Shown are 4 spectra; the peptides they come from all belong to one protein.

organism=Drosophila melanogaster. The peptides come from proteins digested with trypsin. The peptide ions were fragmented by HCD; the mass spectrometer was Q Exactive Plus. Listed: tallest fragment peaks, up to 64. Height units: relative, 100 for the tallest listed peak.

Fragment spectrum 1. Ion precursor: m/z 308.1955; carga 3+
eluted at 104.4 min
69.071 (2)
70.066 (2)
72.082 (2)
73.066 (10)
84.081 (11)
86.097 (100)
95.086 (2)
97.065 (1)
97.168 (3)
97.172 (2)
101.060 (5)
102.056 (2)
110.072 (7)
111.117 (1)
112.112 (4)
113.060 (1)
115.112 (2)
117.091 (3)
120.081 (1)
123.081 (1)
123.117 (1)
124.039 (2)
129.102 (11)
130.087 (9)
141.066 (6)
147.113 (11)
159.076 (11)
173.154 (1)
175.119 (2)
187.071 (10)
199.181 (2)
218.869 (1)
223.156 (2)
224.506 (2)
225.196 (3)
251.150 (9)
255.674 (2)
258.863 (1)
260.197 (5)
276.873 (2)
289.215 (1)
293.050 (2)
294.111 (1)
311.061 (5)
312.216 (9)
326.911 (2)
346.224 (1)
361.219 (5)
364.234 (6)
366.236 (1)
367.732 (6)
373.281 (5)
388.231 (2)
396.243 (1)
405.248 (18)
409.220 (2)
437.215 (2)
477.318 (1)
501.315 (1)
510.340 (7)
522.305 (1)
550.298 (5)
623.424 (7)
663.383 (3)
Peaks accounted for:
- 147.113: y1
- 260.197: y2
- 373.281: y3
- 510.340: y4
- 255.674: y4^2+
- 623.424: y5
- 312.216: y5^2+
- 405.248: y7^2+
- 550.298: b5
- 663.383: b6
- 129.102: y1-H2O
- 130.087: y1-NH3
- 367.732: y6-H2O^2+
- 396.243: y7-H2O^2+
- 522.305: a5
- 159.076: int(GE-CO)
- 187.071: int(GE)
- 223.156: int(LH-CO)
- 251.150: int(LH)
- 364.234: int(LHL)
- 437.215: int(GELH)
- 477.318: int(LHLL)
- 84.081: K-NH3 immonium
- 86.097: L/I immonium
- 102.056: E immonium
- 110.072: H immonium
Peptide call: LGELHLLK [confident]

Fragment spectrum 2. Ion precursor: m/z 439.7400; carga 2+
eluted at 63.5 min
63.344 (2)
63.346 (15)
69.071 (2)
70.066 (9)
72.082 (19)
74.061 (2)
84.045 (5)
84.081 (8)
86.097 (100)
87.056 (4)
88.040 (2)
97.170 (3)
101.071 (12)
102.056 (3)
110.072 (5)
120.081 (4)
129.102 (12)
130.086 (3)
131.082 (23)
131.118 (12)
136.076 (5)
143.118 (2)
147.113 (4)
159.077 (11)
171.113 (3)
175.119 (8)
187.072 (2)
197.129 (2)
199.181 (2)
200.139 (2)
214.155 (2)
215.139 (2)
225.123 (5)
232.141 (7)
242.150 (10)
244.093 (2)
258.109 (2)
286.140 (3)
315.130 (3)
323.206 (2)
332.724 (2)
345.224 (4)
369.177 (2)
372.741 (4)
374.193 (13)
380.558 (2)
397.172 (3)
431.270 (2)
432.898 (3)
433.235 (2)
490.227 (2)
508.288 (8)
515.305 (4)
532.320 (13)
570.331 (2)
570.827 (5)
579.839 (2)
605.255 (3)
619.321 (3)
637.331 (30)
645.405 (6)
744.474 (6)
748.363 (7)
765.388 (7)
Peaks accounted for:
- 175.119: y1
- 232.141: y2
- 345.224: y3
- 508.288: y4
- 637.331: y5
- 765.388: y6
- 242.150: b2
- 619.321: y5-H2O
- 748.363: y6-NH3
- 374.193: y6-H2O^2+
- 225.123: b2-NH3
- 214.155: a2
- 143.118: int(LG-CO)
- 171.113: int(LG)
- 258.109: int(QE)
- 84.045: E-H2O immonium
- 86.097: L/I immonium
- 101.071: Q immonium
- 102.056: E immonium
- 136.076: Y immonium
Peptide call: IQEYLGR [confident]

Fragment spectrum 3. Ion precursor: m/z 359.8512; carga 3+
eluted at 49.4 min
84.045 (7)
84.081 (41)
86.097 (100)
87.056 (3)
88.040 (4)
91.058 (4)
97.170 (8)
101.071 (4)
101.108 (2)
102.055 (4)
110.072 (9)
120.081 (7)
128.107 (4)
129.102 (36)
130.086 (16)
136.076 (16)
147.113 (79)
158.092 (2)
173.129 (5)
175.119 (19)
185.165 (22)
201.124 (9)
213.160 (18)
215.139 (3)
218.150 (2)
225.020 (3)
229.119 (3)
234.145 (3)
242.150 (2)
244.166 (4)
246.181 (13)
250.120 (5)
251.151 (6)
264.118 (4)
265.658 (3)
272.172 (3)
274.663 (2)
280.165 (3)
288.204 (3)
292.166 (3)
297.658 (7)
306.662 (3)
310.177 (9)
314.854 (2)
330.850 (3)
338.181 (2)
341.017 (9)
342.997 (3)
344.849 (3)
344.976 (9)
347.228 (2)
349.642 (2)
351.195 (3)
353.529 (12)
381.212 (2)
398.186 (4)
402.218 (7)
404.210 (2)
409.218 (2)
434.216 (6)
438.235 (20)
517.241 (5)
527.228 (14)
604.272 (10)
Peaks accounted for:
- 147.113: y1
- 310.177: y2
- 381.212: y3
- 438.235: y4
- 251.151: b2
- 398.186: b3
- 527.228: b4
- 264.118: b4^2+
- 129.102: y1-H2O
- 130.086: y1-NH3
- 292.166: y2-H2O
- 242.150: int(LGA)
- 84.045: E-H2O immonium
- 84.081: K-NH3 immonium
- 86.097: L/I immonium
- 101.108: K immonium
- 102.055: E immonium
- 110.072: H immonium
- 136.076: Y immonium
Peptide call: IHM(+15.99)ELGAYK [confident]

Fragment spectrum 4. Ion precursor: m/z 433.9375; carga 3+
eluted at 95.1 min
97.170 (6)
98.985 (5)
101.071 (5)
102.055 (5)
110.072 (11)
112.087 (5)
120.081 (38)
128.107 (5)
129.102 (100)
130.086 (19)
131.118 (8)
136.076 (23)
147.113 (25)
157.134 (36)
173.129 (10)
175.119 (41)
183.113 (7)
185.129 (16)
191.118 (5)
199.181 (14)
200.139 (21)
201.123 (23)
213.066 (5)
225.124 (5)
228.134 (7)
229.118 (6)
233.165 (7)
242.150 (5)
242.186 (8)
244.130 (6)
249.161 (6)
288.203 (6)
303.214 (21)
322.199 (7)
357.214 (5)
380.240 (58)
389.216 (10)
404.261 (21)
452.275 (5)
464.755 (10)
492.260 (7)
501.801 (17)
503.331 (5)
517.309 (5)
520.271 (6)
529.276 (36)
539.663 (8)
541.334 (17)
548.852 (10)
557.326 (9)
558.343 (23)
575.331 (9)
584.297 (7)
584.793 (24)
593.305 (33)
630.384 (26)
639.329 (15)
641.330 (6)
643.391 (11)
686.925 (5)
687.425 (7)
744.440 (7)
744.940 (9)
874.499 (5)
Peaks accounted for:
- 147.113: y1
- 380.240: y6^2+
- 874.499: y7
- 501.801: y8^2+
- 558.343: y9^2+
- 185.129: b2
- 541.334: b5
- 129.102: y1-H2O
- 130.086: y1-NH3
- 242.186: y2-H2O
- 157.134: a2
- 357.214: int(IKD)
- 102.055: E immonium
- 112.087: R-NH3 immonium
Peptide call: ALIKDIRETIK [confident]

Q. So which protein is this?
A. LP07472p (SKI3, Q6NNB2).

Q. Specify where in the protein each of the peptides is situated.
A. ALIKDIRETIK (9-19), IQEYLGR (144-150), IHMELGAYK (306-314), LGELHLLK (370-377).

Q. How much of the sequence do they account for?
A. The protein has 1233 residues and they cover 35 of them (3%).